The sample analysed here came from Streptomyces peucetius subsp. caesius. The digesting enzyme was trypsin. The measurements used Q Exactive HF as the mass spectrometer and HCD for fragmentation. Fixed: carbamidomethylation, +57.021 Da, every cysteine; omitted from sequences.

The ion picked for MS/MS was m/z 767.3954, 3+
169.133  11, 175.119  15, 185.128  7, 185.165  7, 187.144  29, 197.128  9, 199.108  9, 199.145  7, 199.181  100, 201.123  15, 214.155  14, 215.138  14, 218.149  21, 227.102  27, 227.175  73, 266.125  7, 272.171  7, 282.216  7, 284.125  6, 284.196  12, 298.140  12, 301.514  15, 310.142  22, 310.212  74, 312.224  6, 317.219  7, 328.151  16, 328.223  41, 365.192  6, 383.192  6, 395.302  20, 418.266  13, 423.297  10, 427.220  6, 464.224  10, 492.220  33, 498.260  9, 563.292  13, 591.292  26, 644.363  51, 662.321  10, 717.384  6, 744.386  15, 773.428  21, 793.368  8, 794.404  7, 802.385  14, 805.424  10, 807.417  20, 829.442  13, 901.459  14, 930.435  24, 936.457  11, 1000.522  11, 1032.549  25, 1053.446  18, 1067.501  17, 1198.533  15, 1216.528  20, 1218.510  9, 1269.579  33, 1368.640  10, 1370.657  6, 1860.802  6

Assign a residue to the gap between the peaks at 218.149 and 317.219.
Delta = 99.070; match: valine (V) (residue mass 99.068).

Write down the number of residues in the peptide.
Number of residues: 21.

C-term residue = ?
K (lysine).

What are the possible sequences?
1. LLTLPEAGHVAMMEYPETVAK (confidence 99%)

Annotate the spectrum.
y2 218.149, y3 317.219, y4 418.266, y6 644.363, y7 807.417, y8 936.457, y9 1067.501, y10 1198.533, y11 1269.579, y12 1368.640, y17 2+ 930.435, b2 227.175, b3 328.223, y2-NH3 201.123, b3-H2O 310.212, b4-H2O 423.297, a2 199.181, int. LT-CO 187.144, int. LT-H2O 197.128, int. PE-CO 199.108, int. LT 215.138, int. PE 227.102, int. AGH 266.125, int. PEA 298.140, int. PET 328.151, int. AGHV 365.192, int. PETV 427.220, int. PEAGH 492.220

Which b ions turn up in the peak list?
b2 and b3.